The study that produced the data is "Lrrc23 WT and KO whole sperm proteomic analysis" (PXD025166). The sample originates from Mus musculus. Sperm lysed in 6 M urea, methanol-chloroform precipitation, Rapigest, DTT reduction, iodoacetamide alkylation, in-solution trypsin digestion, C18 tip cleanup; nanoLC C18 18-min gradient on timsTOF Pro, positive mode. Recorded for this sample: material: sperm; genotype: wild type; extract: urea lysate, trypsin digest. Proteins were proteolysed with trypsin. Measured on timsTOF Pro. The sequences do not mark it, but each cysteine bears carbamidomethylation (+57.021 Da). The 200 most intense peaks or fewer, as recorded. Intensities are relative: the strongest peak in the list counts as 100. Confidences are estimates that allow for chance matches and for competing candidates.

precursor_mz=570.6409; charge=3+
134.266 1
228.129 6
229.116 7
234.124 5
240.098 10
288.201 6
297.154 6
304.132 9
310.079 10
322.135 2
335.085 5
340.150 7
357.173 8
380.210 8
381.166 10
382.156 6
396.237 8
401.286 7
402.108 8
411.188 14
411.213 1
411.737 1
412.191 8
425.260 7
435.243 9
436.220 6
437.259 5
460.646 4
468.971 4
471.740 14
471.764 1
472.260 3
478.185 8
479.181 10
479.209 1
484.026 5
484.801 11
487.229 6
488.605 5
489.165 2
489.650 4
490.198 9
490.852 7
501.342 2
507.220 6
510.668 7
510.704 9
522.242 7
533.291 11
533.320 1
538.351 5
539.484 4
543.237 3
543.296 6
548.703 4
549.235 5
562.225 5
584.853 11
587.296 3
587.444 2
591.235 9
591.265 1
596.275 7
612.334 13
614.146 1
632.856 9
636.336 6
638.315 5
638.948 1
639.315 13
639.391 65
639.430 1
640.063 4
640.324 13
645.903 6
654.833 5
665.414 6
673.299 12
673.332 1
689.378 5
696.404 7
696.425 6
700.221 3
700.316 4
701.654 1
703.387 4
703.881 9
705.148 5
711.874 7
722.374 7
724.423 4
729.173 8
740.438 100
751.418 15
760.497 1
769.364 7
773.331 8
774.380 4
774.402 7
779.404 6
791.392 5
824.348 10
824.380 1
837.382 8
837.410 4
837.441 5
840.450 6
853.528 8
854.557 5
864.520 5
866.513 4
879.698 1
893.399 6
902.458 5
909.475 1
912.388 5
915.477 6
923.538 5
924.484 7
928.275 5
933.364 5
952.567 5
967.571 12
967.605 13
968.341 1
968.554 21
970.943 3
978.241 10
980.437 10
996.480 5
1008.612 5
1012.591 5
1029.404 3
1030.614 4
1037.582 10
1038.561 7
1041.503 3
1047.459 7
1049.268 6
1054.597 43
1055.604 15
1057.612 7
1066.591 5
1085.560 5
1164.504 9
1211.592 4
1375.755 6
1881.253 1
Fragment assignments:
y2 288.201
internal LEN 357.173
b4-H2O 411.188
b4-H2O+i 412.191
y3 425.260
y4 538.351
b5 543.237
y11-NH3^2 632.856
b6-H2O 638.315
y5 639.391
b13^2 711.874
y6 740.438
y7 853.528
y8 967.571
y9-NH3 1037.582
y9 1054.597
y9+i 1055.604
Possible sequences: {"EGLENLSNLTTLHLR": "confident"}
PTMs: none; Theoretical neutral mass: 1708.9108 Da; Precursor error: -5.8 ppm; Intensity explained: 30%; Bond coverage: 9 of 14; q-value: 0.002; Protein: Leucine-rich repeat-containing protein 23 (Lrrc23, O35125); Position in protein: 213-227; Species: Mus musculus; Cleavage: one end was not made by the enzyme; Order taken from the database: E1-N5, L14-R15